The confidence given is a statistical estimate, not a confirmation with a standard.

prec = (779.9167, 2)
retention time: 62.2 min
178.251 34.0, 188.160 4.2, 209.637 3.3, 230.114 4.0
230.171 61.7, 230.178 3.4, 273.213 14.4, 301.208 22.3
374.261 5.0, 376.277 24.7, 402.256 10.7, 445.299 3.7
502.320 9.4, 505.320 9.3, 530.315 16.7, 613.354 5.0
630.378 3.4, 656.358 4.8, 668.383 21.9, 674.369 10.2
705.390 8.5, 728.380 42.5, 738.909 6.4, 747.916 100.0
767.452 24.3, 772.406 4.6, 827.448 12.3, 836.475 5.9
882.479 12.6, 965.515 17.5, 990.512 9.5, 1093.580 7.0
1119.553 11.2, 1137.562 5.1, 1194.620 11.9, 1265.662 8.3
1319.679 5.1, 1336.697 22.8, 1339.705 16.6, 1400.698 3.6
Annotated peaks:
ion	m/z
y1+ +K(+229.16)	376.28
y2+ +E	505.32
y3+ +Y	668.38
y4+ +V	767.45
y5+ +D	882.48
b1+ +(+229.16)-A	301.21
b2+ +T	402.26
b3+ +Q	530.32
y6-CH4SO+	965.52
y7-CH4SO+	1093.58
y8-CH4SO+	1194.62
b4-CH4SO+	613.35
b5-CH4SO+	728.38
b6-CH4SO+	827.45
b7-CH4SO+	990.51
b8-CH4SO+	1119.55
a1+	273.21
a2+	374.26
a3+	502.32
precursor-CH4SO++	747.92
whole tag	230.17
Possible peptides:
#1 (+229.16)-ATQM(+15.99)DVYEK(+229.16) (confidence 99%)
Monoisotopic mass: 1557.8114 Da
Mass error: +4.7 ppm
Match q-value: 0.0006
Organism: Desulfitobacterium hafniense
Specificity: one end was not made by the enzyme
Residues whose order the peaks leave open: none

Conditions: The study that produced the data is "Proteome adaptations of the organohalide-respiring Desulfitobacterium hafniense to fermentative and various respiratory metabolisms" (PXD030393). Sample from Desulfitobacterium hafniense DCB-2. enzyme=trypsin. MS/MS on Orbitrap Fusion Lumos, fragmentation by HCD.